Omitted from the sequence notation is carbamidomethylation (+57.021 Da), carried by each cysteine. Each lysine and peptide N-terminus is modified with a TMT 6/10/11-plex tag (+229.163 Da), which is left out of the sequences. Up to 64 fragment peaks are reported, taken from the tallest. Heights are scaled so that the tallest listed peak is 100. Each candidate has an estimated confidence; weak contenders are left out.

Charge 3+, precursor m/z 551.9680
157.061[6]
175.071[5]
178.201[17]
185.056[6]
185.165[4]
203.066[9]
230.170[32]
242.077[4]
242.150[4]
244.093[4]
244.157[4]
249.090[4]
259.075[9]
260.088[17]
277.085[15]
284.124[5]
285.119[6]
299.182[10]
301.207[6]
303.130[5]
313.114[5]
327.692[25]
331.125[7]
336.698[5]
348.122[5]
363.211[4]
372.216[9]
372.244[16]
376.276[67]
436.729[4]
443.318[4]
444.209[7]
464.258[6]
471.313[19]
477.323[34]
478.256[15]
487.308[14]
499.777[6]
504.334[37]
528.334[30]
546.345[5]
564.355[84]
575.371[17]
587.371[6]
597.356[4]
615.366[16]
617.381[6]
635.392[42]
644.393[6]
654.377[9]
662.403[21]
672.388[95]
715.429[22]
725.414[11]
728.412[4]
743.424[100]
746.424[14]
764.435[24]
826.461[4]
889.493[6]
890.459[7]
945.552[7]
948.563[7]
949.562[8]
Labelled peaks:
743.424: b7
672.388: b6
564.355: y3
376.276: y1
635.392: y4
477.323: y2
230.170: cleaved tag
528.334: b4
764.435: y5
715.429: a7
471.313: b3
615.366: b5
372.244: b2
277.085: internal M(+15.99)E
746.424: y5-H2O
725.414: b7-H2O
654.377: b6-H2O
259.075: internal M(+15.99)E-H2O
890.459: b8
301.207: b1
617.381: y4-H2O
587.371: a5
644.393: a6
546.345: y3-H2O
348.122: internal AM(+15.99)E
826.461: b8-CH4SO
597.356: b5-H2O
443.318: a3
249.090: internal M(+15.99)E-CO
Sequence: AAVGSGAM(+15.99)EASTK
Confidence: confident
Elemental formula: C63[13C]8H122N16[15N]2O24S
Mass error: +0.8 ppm
Explained intensity: 69%
Cleavages seen: 12 of 12
Protein: TLC domain-containing protein 4 (Tlcd4, Q8CGF5)
Taxon: Mus musculus
Precursor neutral mass: 1652.882 Da
Residues the ladder does not order: none

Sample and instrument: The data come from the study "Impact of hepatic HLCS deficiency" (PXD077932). The sample was prepared from Mus musculus. Recorded for this sample: run type: fraction series; material: liver; genotype: Hlcs floxed; time: 24 h fasted; tmt mix: eGFP-injected control and iCre-injected Hlcs liver knockout; fraction: 15. Proteolysis was carried out with trypsin. The instrument was Orbitrap Fusion Lumos, and the fragmentation method was HCD.